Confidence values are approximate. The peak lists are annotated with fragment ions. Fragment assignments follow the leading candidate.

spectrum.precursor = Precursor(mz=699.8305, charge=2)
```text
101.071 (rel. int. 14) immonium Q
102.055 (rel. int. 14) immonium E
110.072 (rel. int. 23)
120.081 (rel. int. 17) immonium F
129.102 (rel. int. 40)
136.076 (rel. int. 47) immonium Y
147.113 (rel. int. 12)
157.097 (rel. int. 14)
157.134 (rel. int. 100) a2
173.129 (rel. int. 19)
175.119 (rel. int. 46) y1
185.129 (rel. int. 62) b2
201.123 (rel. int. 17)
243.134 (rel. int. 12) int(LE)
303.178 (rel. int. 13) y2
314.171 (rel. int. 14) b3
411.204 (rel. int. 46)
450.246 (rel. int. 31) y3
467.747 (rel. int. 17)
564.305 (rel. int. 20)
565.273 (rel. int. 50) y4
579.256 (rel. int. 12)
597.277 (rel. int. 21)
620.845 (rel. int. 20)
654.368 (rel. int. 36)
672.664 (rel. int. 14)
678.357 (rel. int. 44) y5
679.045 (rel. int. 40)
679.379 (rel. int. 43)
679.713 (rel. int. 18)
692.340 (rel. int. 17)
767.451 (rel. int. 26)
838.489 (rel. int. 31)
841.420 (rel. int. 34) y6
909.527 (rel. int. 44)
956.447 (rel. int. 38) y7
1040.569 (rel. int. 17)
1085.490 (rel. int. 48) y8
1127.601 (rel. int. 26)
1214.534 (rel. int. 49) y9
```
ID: ALEEDYLDFQR
Confidence in the match: high, 99%
Mods: none
Chemical formula: C62H91N15O22
Calculated monoisotopic mass: 1397.6463 Da
Precursor error: +0.1 ppm
Matched intensity: 52%
Bonds covered: 9 of 10
Taxon: Drosophila melanogaster
Neutral mass: 1397.646 Da

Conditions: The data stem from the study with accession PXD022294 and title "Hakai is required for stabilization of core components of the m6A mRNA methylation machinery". The sample was sourced from Drosophila melanogaster. Experimental condition: strain: S2R+; material: cells; genotype: control knockdown (lacZ dsRNA). The proteins had been digested by trypsin. The instrument in this experiment was Q Exactive Plus; ions were fragmented by HCD.